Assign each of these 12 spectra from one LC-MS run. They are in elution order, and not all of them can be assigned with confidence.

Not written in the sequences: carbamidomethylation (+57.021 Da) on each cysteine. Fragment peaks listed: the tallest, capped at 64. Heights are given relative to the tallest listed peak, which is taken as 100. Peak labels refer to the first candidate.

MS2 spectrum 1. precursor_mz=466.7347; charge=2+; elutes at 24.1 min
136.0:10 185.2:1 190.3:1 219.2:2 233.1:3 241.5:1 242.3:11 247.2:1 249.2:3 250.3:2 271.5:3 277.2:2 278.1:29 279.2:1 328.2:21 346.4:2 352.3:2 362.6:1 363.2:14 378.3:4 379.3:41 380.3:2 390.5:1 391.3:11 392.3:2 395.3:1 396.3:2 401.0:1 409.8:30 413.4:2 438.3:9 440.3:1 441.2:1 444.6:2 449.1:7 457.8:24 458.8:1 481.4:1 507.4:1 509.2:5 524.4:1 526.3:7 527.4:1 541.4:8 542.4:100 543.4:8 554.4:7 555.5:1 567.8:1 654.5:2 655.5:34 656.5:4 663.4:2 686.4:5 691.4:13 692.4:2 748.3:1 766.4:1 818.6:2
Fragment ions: 242.3 [y2] | 379.3 [y3] | 542.4 [y4] | 655.5 [y5] | 328.2 [y5++] | 409.8 [y6++] | 438.3 [y7++] | 278.1 [b3] | 391.3 [b4] | 554.4 [b5] | 691.4 [b6] | 363.2 [a4] | 526.3 [a5] | 663.4 [a6] | 457.8 [prec-H2O++] | 136.0 [immonium Y] | 380.3 [y3 isotope] | 392.3 [b4 isotope] | 543.4 [y4 isotope] | 555.5 [b5 isotope] | 656.5 [y5 isotope] | 692.4 [b6 isotope]
Candidate sequences:
1) GGYLYHGR[Label:13C(6)15N(4)]: high, 99%
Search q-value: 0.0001
Organism: Staphylococcus aureus

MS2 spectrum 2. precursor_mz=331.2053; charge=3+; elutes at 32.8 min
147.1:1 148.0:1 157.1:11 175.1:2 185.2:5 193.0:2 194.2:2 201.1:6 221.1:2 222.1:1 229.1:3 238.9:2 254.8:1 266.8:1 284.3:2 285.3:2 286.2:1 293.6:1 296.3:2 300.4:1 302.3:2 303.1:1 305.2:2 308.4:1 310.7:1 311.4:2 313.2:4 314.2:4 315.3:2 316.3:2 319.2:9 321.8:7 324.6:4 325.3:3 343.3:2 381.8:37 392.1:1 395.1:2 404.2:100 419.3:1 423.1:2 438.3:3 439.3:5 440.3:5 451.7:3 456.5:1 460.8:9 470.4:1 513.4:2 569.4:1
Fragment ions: 343.3 [y3] | 404.2 [y7++] | 460.8 [y8++] | 185.2 [b2] | 157.1 [a2]
Candidate sequences:
1) AITHILTSK[Label:13C(6)15N(2)]: high, 99%
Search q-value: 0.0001
Organism: Staphylococcus aureus

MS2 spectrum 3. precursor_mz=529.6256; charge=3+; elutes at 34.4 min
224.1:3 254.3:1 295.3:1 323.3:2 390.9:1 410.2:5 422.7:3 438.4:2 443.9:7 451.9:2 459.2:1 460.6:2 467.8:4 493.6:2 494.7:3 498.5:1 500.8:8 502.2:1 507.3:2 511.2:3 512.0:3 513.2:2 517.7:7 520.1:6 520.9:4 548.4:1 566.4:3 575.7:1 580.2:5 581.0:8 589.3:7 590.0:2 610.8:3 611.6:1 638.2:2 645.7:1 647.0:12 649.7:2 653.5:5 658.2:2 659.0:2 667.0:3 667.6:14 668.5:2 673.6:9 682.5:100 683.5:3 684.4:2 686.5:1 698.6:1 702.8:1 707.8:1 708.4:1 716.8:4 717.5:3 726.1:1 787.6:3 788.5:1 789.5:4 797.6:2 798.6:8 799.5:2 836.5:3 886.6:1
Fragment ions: 566.4 [y5] | 798.6 [y7] | 647.0 [y11++] | 682.5 [y12++] | 224.1 [b2] | 410.2 [b4] | 653.5 [b6] | 789.5 [b7] | 673.6 [y12-H2O++] | 667.6 [y6 or b12++] | 799.5 [y7 isotope]
Candidate sequences:
1) SK[Label:13C(6)15N(2)]ADQDK[Label:13C(6)15N(2)]MTQALVK[Label:13C(6)15N(2)]: high, 99%
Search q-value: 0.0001
Organism: Staphylococcus aureus

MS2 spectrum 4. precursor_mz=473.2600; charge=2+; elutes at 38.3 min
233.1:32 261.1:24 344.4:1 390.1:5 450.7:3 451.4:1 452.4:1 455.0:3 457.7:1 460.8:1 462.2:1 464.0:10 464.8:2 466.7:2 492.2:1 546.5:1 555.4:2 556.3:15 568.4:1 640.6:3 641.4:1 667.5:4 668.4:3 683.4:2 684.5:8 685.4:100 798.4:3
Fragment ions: 556.3 [y5] | 685.4 [y6] | 798.4 [y7] | 261.1 [b2] | 390.1 [b3] | 667.5 [y6-H2O] | 233.1 [a2] | 464.0 [prec-H2O++]
Candidate sequences:
1) FIESSNIK[Label:13C(6)15N(2)]: medium, 80%
2) other: very low, 20%

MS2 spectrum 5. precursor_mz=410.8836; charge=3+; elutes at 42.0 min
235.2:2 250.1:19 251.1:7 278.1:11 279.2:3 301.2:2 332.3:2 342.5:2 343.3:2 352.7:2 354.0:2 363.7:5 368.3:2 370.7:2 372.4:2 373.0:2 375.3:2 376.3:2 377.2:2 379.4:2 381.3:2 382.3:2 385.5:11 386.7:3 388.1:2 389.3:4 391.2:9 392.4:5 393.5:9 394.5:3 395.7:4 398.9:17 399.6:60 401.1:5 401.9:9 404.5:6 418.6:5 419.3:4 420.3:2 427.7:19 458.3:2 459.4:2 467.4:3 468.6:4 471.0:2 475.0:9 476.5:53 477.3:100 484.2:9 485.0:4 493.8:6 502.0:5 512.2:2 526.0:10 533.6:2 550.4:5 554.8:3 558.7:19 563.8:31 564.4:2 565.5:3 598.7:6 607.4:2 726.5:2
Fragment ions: 363.7 [y6++] | 427.7 [y7++] | 477.3 [y8++] | 558.7 [y9++] | 278.1 [b2] | 377.2 [b3] | 484.2 [y4-H2O] | 399.6 [b7-H2O++] | 250.1 [a2 or y2-H2O]
Candidate sequences:
1) NYVQSHSFIK[Label:13C(6)15N(2)]: high, 98%
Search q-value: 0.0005
Organism: Staphylococcus aureus

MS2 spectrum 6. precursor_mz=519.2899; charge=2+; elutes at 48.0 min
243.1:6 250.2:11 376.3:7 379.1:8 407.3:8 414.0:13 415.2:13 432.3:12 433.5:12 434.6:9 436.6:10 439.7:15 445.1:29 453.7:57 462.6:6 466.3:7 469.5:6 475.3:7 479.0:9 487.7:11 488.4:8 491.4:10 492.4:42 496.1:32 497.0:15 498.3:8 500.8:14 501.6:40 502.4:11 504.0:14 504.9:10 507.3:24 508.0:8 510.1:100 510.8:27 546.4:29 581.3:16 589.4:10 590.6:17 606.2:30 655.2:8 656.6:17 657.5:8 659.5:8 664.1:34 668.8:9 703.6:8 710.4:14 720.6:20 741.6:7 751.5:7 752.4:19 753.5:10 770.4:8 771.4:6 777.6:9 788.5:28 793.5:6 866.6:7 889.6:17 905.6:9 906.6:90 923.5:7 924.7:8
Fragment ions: 432.3 [y4] | 546.4 [y5] | 659.5 [y6] | 788.5 [y7] | 924.7 [y8] | 250.2 [b2] | 492.4 [b4] | 720.6 [b6] | 777.6 [b7] | 906.6 [b8] | 770.4 [y7-H2O] | 475.3 [b4-NH3] | 589.4 [b5-NH3] | 703.6 [b6-NH3] | 889.6 [b8-NH3] | 510.1 [prec-H2O++]
Candidate sequences:
1) LK[Label:13C(6)15N(2)]ELNNGEL: high, 99%
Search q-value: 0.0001
Organism: Staphylococcus aureus

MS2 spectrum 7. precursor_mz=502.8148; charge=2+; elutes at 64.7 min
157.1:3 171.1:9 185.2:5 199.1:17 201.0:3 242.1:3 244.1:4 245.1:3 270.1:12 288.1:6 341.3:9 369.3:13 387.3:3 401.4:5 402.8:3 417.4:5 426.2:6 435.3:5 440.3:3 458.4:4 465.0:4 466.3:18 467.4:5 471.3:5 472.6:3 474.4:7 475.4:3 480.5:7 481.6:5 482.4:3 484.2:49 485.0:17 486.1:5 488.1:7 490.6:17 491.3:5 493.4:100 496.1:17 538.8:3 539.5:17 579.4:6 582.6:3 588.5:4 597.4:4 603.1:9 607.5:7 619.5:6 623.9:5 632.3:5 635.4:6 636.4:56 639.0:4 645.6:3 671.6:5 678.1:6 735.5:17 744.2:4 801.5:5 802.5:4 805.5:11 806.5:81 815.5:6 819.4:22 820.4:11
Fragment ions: 466.3 [y4] | 579.4 [y5] | 636.4 [y6] | 806.5 [y8] | 199.1 [b2] | 539.5 [b6] | 171.1 [a2] | 242.1 [a3] | 341.3 [a4] | 270.1 [y2 or b3] | 369.3 [y3 or b4] | 735.5 [y7 or b8] | 493.4 [prec-H2O++] | 467.4 [y4 isotope]
Candidate sequences:
1) VVAVGLPVDK[Label:13C(6)15N(2)]: high, 99%
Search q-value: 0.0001
Organism: Staphylococcus aureus

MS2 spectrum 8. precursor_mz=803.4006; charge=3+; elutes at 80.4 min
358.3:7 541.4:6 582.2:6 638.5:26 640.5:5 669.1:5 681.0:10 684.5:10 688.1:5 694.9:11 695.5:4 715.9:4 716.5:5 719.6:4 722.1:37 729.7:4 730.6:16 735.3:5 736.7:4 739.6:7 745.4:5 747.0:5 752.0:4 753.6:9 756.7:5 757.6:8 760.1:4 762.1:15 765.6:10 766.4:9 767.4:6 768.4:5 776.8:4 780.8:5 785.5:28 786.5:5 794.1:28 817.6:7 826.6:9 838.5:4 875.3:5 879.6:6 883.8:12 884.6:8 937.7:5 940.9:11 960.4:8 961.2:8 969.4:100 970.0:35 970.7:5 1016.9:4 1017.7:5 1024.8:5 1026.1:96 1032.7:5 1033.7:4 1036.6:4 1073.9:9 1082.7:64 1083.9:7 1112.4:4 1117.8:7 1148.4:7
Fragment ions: 762.1 [y12++] | 826.6 [y13++] | 883.8 [y14++] | 940.9 [y15++] | 969.4 [y16++] | 1026.1 [y17++] | 684.5 [y17+++] | 1082.7 [y18++] | 722.1 [y18+++] | 358.3 [b3]
Candidate sequences:
1) LMILGNDEPYNNEFK[Label:13C(6)15N(2)]K[Label:13C(6)15N(2)]DESK[Label:13C(6)15N(2)]: fairly high, 90%
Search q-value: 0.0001
Organism: Staphylococcus aureus

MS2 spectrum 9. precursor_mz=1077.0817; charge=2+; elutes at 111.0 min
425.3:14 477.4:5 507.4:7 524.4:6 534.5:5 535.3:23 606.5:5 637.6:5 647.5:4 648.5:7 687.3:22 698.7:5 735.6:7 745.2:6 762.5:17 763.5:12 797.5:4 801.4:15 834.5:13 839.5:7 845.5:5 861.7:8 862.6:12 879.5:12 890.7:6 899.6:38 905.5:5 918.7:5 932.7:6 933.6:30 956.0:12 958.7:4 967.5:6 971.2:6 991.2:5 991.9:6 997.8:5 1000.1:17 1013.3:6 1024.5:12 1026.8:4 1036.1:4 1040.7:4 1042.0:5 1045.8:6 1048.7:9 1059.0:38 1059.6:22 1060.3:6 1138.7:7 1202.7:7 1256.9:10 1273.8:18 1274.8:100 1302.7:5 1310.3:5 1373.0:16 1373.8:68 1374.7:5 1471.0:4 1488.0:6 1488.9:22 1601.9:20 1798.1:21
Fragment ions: 477.4 [y4] | 606.5 [y5] | 735.6 [y6] | 834.5 [y7] | 933.6 [y8] | 1048.7 [y9] | 1274.8 [y11] | 1373.8 [y12] | 687.3 [y12++] | 1488.9 [y13] | 745.2 [y13++] | 1601.9 [y14] | 801.4 [y14++] | 1798.1 [y16] | 899.6 [y16++] | 956.0 [y17++] | 1013.3 [y18++] | 879.5 [b8] | 1000.1 [b18++] | 890.7 [y16-H2O++] | 535.3 [b5-NH3] | 647.5 [b6-H2O] | 648.5 [b6-NH3] | 762.5 [b7-H2O] | 861.7 [b8-H2O] | 862.6 [b8-NH3] | 958.7 [b9-H2O] | 1202.7 [b11-H2O] | 1302.7 [b12-NH3] | 425.3 [a4] | 524.4 [a5] | 637.6 [a6] | 1374.7 [y12 isotope]
Candidate sequences:
1) QNLPVLDVPEDVVEEGVR[Label:13C(6)15N(4)]K[Label:13C(6)15N(2)]: high, 99%
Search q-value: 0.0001
Organism: Staphylococcus aureus

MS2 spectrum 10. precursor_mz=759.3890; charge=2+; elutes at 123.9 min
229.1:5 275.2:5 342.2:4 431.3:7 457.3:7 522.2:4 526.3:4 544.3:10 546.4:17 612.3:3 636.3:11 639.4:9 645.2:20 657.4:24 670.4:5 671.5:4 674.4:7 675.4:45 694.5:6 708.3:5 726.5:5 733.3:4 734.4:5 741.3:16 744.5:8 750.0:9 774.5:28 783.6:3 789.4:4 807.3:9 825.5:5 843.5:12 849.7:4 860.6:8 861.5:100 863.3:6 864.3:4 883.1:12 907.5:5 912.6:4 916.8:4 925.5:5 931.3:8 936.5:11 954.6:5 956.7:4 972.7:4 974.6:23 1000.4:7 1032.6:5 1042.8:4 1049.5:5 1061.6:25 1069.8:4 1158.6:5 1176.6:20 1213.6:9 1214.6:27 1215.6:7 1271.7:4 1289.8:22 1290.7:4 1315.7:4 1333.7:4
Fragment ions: 431.3 [y3] | 546.4 [y4] | 675.4 [y5] | 774.5 [y6] | 861.5 [y7] | 974.6 [y8] | 1061.6 [y9] | 1176.6 [y10] | 1289.8 [y11] | 229.1 [b2] | 342.2 [b3] | 457.3 [b4] | 544.3 [b5] | 657.4 [b6] | 744.5 [b7] | 843.5 [b8] | 972.7 [b9] | 1333.7 [b12] | 1158.6 [y10-H2O] | 1271.7 [y11-H2O] | 526.3 [b5-H2O] | 639.4 [b6-H2O] | 726.5 [b7-H2O] | 825.5 [b8-H2O] | 954.6 [b9-H2O] | 1315.7 [b12-H2O] | 1290.7 [y11 isotope]
Candidate sequences:
1) VELDSLSVEDFVR[Label:13C(6)15N(4)]: high, 99%
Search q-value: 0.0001
Organism: Staphylococcus aureus

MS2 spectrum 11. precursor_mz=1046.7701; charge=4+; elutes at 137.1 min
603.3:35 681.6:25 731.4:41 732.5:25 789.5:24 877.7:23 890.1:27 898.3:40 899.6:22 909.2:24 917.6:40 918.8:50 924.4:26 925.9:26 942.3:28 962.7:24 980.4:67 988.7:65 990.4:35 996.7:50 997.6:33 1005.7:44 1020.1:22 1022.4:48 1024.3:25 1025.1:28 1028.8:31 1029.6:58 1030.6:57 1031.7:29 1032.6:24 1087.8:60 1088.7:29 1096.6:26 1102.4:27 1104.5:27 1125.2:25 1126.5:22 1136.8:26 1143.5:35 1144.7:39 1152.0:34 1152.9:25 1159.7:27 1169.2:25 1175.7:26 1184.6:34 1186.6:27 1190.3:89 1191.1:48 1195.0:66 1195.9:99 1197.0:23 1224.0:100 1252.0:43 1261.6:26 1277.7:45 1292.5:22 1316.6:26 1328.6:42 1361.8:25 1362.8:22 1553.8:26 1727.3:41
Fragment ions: 603.3 [y4] | 731.4 [y5] | 917.6 [y7] | 1159.7 [y9] | 1361.8 [y11] | 681.6 [y11++] | 924.4 [y15++] | 988.7 [y16++] | 1087.8 [y18++] | 1195.0 [y20++] | 1252.0 [y21++] | 877.7 [y22+++] | 1144.7 [y29+++] | 1190.3 [y30+++] | 1224.0 [y31+++] | 1328.6 [y34+++] | 980.4 [b9] | 1553.8 [b14] | 898.3 [b16++] | 1005.7 [b18++] | 1104.5 [b20++] | 962.7 [b9-H2O] | 1152.0 [y19++ or b31+++] | 1261.6 [b22++ or y32+++] | 732.5 [y5 isotope] | 1362.8 [y11 isotope]
Candidate sequences:
1) VTNSITHNISQNEDKISQVVQWSNVAMEIADKWQNR at M+1: medium, 65%
2) VTNSITHNISQN[Deamidated]EDKISQVVQWSNVAMEIADKWQNR: very low, 5%
3) other: very low, 30%

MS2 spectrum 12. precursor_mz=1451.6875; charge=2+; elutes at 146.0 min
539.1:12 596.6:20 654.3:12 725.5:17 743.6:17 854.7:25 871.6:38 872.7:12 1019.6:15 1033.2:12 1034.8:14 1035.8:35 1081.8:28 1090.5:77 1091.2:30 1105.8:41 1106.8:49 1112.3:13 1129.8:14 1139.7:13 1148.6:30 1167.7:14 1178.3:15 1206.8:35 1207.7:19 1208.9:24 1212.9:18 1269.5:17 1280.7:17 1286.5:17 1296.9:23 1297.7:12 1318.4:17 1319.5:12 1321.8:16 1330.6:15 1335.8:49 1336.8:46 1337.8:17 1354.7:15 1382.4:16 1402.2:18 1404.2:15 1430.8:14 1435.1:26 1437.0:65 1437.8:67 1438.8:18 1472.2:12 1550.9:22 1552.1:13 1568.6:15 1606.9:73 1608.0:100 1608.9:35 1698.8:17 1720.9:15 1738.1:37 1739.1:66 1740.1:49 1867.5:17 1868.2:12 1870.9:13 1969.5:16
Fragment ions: 596.6 [y6] | 743.6 [y7] | 871.6 [y8] | 1034.8 [y9] | 1105.8 [y10] | 1206.8 [y11] | 1335.8 [y12] | 1437.0 [y13] | 1606.9 [y15] | 1738.1 [y16] | 1090.5 [y20++] | 1330.6 [y24++] | 1296.9 [b11] | 854.7 [y8-NH3] | 1019.6 [b9-NH3] | 1148.6 [b10-NH3] | 1550.9 [b14-NH3] | 872.7 [y8 isotope] | 1207.7 [y11 isotope] | 1297.7 [b11 isotope] | 1336.8 [y12 isotope] | 1437.8 [y13 isotope] | 1552.1 [b14-NH3 isotope]
Candidate sequences:
1) ENAFFDPNTEMGLTETAYQFTAGVLK[Label:13C(6)15N(2)]: fairly high, 90%
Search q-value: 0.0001

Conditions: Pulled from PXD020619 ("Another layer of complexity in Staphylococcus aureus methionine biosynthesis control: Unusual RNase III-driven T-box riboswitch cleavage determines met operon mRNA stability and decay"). Material from Staphylococcus aureus subsp. aureus str. Newman was analysed. Peptides were produced with trypsin as the protease. Fragmentation was carried out by CID. Low-resolution MS/MS; allow 0.5 m/z on fragment masses.